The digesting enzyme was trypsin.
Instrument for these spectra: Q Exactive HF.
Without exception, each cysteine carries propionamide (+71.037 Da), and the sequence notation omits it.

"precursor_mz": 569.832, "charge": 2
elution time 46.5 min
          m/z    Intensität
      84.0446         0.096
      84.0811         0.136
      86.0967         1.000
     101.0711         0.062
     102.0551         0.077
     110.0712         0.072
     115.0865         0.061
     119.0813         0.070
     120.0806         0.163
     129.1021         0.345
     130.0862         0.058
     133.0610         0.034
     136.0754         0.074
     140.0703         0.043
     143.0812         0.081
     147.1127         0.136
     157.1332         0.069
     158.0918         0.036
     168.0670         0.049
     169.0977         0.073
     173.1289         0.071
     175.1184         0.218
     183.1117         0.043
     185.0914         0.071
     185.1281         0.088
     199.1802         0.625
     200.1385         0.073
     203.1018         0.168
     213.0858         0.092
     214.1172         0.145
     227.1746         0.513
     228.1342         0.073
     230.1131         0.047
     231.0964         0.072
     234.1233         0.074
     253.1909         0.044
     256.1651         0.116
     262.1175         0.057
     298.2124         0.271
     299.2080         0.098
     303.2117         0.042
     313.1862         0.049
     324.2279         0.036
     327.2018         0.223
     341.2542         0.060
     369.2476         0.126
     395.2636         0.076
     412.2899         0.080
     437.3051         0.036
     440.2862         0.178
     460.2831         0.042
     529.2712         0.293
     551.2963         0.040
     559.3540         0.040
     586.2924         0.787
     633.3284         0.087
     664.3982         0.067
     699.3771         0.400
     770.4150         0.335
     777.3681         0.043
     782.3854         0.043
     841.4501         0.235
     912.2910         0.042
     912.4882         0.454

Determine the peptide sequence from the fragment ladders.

The neutral mass calculated from the precursor m/z 569.832 and charge 2+ is 1137.649 Da.

y ladder from the C-terminus, baseline water + proton = 19.018:
y1 175.1184: +156.1006 = R
y 529.2712: +354.1528 = a stretch that the mass alone does not identify
y 586.2924: +57.0212 = G
y 699.3771: +113.0847 = L/I
y 770.4150: +71.0379 = A
y 841.4501: +71.0351 = A
y 912.4882: +71.0381 = A
From the final y ion to the whole peptide (MH+): 226.17 = a gap consistent with L/I + L/I

b ions read from the N-terminal end; the starting point is a proton (1.007):
b2 227.1746: +226.1673 = a gap consistent with L/I + L/I
b3 298.2124: +71.0378 = A
b4 369.2476: +71.0352 = A
b5 440.2862: +71.0386 = A

Putting the steps together: (226.1673 Da)AAALG(354.1528 Da)R. This is not a full sequence. Read L as L or I.

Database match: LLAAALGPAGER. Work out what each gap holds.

226.1673: LL, 226.168 by calculation
354.1528: PAGE, 354.154 by calculation
Total: 1137.651 Da calculated, 1137.649 Da from the precursor.

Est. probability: 99%
Peak annotations:
86.0967,L/I immonium
586.2924,y6
199.1802,a2
227.1746,b2
912.4882,y10
699.3771,y7
770.4150,y8
529.2712,y5
298.2124,b3
841.4501,y9
327.2018,internal-LAAA
175.1184,y1
440.2862,b5
214.1172,internal-AAA
369.2476,b4
256.1651,internal-LAA
84.0446,E-H2O immonium
185.1281,internal-LA
143.0812,internal-AA
412.2899,a5
102.0551,E immonium
169.0977,internal-PA
157.1332,internal-LA-CO
115.0865,internal-AA-CO
341.2542,a4
313.1862,internal-AALG
158.0918,y1-NH3